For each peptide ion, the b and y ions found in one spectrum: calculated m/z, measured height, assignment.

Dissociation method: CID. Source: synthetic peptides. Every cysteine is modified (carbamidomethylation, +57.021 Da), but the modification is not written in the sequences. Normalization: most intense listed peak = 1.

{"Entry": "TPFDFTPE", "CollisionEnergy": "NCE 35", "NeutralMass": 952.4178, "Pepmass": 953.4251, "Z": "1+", "mass_to_charge": [346.161, 461.203, 493.229, 608.256, 709.319, 755.325, 806.372, 852.377], "abundance": [0.070, 0.090, 0.030, 0.220, 1.000, 0.020, 0.020, 0.020], "ann": ["y3", "b4", "y4", "y5", "b6", "y6", "b7", "y7"]}

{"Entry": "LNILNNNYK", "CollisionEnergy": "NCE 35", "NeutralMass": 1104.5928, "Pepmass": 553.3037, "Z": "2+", "mass_to_charge": [228.134, 310.176, 341.218, 424.219, 439.740, 454.302, 496.762, 538.262, 568.345, 652.305, 682.388, 765.389, 796.431, 878.473, 959.495, 992.516], "abundance": [0.490, 0.040, 0.380, 0.040, 0.070, 0.130, 0.070, 0.120, 0.030, 0.740, 0.010, 1.000, 0.020, 0.660, 0.020, 0.050], "ann": ["b2", "y2", "b3", "y3", "y7++", "b4", "y8++", "y4", "b5", "y5", "b6", "y6", "b7", "y7", "b8", "y8"]}

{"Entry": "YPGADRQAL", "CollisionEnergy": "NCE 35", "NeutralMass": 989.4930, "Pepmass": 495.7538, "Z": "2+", "mass_to_charge": [203.139, 244.153, 261.123, 318.145, 365.696, 389.182, 394.688, 414.222, 430.206, 487.299, 504.209, 602.326, 660.310, 673.363, 730.384, 788.369, 827.437, 859.406], "abundance": [0.010, 0.010, 0.070, 0.020, 0.020, 0.030, 0.050, 1.000, 0.310, 0.280, 0.020, 0.090, 0.030, 0.040, 0.310, 0.020, 0.060, 0.030], "ann": ["y2", "y4++", "b2", "b3", "y7++", "b4", "b7++", "y8++", "b8++", "y4", "b5", "y5", "b6", "y6", "y7", "b7", "y8", "b8"]}

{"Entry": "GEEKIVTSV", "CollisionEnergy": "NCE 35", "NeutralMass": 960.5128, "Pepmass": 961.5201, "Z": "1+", "mass_to_charge": [316.114, 444.209, 518.318, 557.293, 646.413, 656.361, 757.409, 775.456, 844.441], "abundance": [0.040, 0.150, 0.010, 0.570, 0.060, 1.000, 0.720, 0.190, 0.670], "ann": ["b3", "b4", "y5", "b5", "y6", "b6", "b7", "y7", "b8"]}

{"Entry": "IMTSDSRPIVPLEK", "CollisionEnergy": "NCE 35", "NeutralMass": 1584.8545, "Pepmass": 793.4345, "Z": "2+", "mass_to_charge": [276.155, 389.239, 486.292, 519.819, 548.238, 550.792, 585.361, 599.318, 620.848, 655.860, 671.372, 720.382, 736.893, 951.599, 1001.508, 1038.631, 1100.577, 1153.658, 1197.630, 1240.690, 1310.714, 1341.737, 1439.756], "abundance": [0.040, 0.020, 0.450, 0.100, 0.020, 0.010, 0.050, 0.090, 0.020, 0.060, 0.130, 0.030, 0.080, 0.020, 0.090, 0.180, 1.000, 0.020, 0.030, 0.030, 0.130, 0.090, 0.130], "ann": ["y2", "y3", "y4", "y9++", "b5", "b10++", "y5", "b11++", "y11++", "b12++", "y12++", "b13++", "y13++", "y8", "b9", "y9", "b10", "y10", "b11", "y11", "b12", "y12", "b13"]}

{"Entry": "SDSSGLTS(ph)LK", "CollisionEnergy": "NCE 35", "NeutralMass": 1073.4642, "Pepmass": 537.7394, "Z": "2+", "mass_to_charge": [203.066, 260.197, 290.098, 377.130, 427.195, 434.152, 436.710, 494.223, 528.243, 547.236, 641.327, 648.284, 698.348, 785.380, 872.412, 928.366], "abundance": [0.120, 0.030, 0.050, 0.020, 0.180, 0.020, 0.100, 0.020, 1.000, 0.020, 0.040, 0.040, 0.160, 0.100, 0.300, 0.010], "ann": ["b2", "y2", "b3", "b4", "y3", "b5", "y8++", "y9++", "y4", "b6", "y5", "b7", "y6", "y7", "y8", "b9"]}

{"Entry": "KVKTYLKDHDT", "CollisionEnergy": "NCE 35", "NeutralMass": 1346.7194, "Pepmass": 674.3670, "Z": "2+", "mass_to_charge": [228.171, 356.266, 372.151, 457.313, 487.178, 496.738, 557.324, 560.785, 610.320, 615.273, 620.377, 728.357, 733.461, 861.556, 891.421, 976.583, 992.468, 1120.563], "abundance": [0.060, 0.030, 0.150, 0.020, 0.070, 0.040, 0.170, 0.220, 0.230, 1.000, 0.040, 0.040, 0.070, 0.070, 0.110, 0.170, 0.220, 0.080], "ann": ["b2", "b3", "y3", "b4", "y4", "y8++", "b9++", "y9++", "y10++", "y5", "b5", "y6", "b6", "b7", "y7", "b8", "y8", "y9"]}

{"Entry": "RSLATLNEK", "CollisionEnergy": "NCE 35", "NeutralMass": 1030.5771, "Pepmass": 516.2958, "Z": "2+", "mass_to_charge": [147.113, 244.140, 265.158, 276.155, 321.700, 338.187, 357.224, 378.722, 390.198, 428.262, 443.243, 503.282, 529.309, 604.330, 642.393, 675.367, 756.436, 788.451, 875.483, 885.479], "abundance": [0.050, 0.100, 0.010, 0.180, 0.020, 0.050, 0.130, 0.030, 0.290, 0.320, 0.210, 0.140, 0.370, 0.110, 0.950, 0.060, 0.920, 0.040, 0.130, 1.000], "ann": ["y1", "b2", "b5++", "y2", "b6++", "y6++", "b3", "b7++", "y3", "b4", "b8++", "y4", "b5", "y5", "b6", "y6", "b7", "y7", "y8", "b8"]}

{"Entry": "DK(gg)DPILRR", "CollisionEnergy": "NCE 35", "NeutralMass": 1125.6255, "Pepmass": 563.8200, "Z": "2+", "mass_to_charge": [175.119, 327.724, 358.172, 385.238, 444.304, 473.199, 476.764, 506.307, 557.388, 654.441, 769.468, 796.420, 952.521], "abundance": [0.050, 0.900, 0.140, 0.030, 0.030, 0.450, 0.020, 1.000, 0.010, 0.650, 0.010, 0.010, 0.060], "ann": ["y1", "y5++", "b2", "y6++", "y3", "b3", "b7++", "y7++", "y4", "y5", "y6", "b6", "b7"]}

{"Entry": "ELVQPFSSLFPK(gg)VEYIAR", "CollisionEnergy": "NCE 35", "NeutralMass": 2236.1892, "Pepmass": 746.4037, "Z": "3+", "mass_to_charge": [243.134, 342.202, 470.261, 522.303, 545.306, 618.840, 651.346, 718.898, 762.414, 835.949, 884.475, 939.985, 948.504, 998.039, 1089.605, 1148.599, 1236.674], "abundance": [0.010, 0.010, 0.010, 0.020, 0.230, 0.090, 0.030, 0.020, 0.020, 0.020, 1.000, 0.050, 0.050, 0.100, 0.040, 0.020, 0.010], "ann": ["b2", "b3", "b4", "y4", "y8++", "y9++", "y5", "y11++", "y12++", "y13++", "y14++", "b15++", "y15++", "y16++", "y8", "b10", "y9"]}

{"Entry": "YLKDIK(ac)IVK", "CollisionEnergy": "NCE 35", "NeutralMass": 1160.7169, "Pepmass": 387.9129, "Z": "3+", "mass_to_charge": [147.113, 180.136, 246.181, 260.642, 265.189, 277.155, 317.184, 321.731, 359.265, 379.245, 402.237, 405.250, 443.292, 458.779, 499.834, 508.313, 520.277, 529.371, 633.361, 642.455, 757.482, 803.466, 916.550], "abundance": [0.070, 0.010, 0.090, 0.020, 0.050, 0.130, 0.030, 0.100, 0.310, 0.030, 0.120, 0.010, 1.000, 0.100, 0.470, 0.020, 0.060, 0.130, 0.060, 0.010, 0.030, 0.030, 0.020], "ann": ["y1", "y3++", "y2", "b4++", "y4++", "b2", "b5++", "y5++", "y3", "y6++", "b6++", "b3", "y7++", "b7++", "y8++", "b8++", "b4", "y4", "b5", "y5", "y6", "b6", "b7"]}

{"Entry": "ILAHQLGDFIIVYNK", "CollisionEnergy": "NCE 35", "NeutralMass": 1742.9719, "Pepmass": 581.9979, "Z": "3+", "mass_to_charge": [227.175, 261.156, 318.689, 338.711, 375.231, 424.219, 435.271, 448.766, 498.269, 506.279, 523.287, 554.811, 563.330, 611.353, 636.372, 660.887, 676.414, 733.436, 742.419, 749.456, 759.409, 799.440, 815.951, 848.462, 896.524, 995.531, 1108.615, 1221.699], "abundance": [0.030, 0.040, 0.090, 0.010, 0.080, 0.330, 0.010, 0.040, 0.480, 0.020, 0.490, 0.680, 0.030, 0.300, 1.000, 0.190, 0.020, 0.030, 0.080, 0.190, 0.200, 0.070, 0.020, 0.080, 0.030, 0.300, 0.140, 0.010], "ann": ["b2", "y2", "y5++", "b6++", "y6++", "y3", "b4", "y7++", "b9++", "y8++", "y4", "b10++", "b5", "b11++", "y5", "b12++", "b6", "b7", "b13++", "y6", "y13++", "b14++", "y14++", "b8", "y7", "b9", "b10", "b11"]}

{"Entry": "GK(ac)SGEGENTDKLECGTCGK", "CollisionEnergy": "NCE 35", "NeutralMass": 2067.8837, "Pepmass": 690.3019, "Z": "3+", "mass_to_charge": [228.134, 315.166, 465.213, 501.230, 522.234, 526.747, 629.799, 682.265, 756.327, 784.838, 811.307, 849.359, 877.870, 921.386, 924.391], "abundance": [0.070, 0.040, 0.010, 0.010, 0.020, 0.020, 0.010, 0.080, 0.010, 0.130, 0.030, 0.040, 0.270, 1.000, 0.020], "ann": ["b2", "b3", "y4", "b5", "y5", "y9++", "b12++", "y6", "y13++", "y14++", "y7", "y15++", "y16++", "y17++", "y8"]}